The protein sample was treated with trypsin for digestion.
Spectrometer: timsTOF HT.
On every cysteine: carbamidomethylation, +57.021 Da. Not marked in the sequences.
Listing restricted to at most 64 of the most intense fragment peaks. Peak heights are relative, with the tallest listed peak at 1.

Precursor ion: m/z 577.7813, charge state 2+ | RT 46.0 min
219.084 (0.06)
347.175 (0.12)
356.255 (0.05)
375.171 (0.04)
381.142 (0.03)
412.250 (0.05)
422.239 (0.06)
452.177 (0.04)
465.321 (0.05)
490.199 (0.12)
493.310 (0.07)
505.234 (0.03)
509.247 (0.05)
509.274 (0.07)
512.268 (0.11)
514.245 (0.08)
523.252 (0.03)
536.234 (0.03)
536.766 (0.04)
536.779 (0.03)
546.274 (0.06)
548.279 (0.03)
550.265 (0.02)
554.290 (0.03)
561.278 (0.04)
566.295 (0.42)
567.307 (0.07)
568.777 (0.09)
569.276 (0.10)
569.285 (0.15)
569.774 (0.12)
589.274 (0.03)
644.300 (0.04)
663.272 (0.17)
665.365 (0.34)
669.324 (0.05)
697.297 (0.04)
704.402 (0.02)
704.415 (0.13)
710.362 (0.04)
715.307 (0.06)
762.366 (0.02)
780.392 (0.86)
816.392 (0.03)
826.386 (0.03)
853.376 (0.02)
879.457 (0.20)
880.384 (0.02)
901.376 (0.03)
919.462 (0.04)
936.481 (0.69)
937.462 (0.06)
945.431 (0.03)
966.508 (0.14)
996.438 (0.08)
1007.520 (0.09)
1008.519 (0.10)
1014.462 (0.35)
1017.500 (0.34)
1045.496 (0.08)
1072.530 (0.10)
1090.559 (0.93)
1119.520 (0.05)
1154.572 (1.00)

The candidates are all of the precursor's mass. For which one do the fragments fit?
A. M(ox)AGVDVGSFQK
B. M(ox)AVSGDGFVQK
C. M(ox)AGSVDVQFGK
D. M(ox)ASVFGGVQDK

M(ox)AGVDVGSFQK, choice A. Totals of matched b and y ions: 12 for A, 5 for B, 5 for C and 3 for D.

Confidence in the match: almost certain
Identified fragments: 422.239 (y3) | 509.274 (y4) | 566.295 (y5) | 665.365 (y6) | 780.392 (y7) | 879.457 (y8) | 936.481 (y9) | 1007.520 (y10) | 219.084 (b2) | 375.171 (b4) | 490.199 (b5) | 880.384 (b9) | 548.279 (y5-H2O) | 919.462 (y9-NH3) | 669.324 (b8-CH4SO) | 715.307 (b8-H2O) | 816.392 (b9-CH4SO) | 347.175 (a4) | 568.777 (p-H2O 2+) | 569.276 (p-H2O 2+ 13C) | 569.774 (p-H2O 2+ 13C2) | 1008.519 (y10 13C)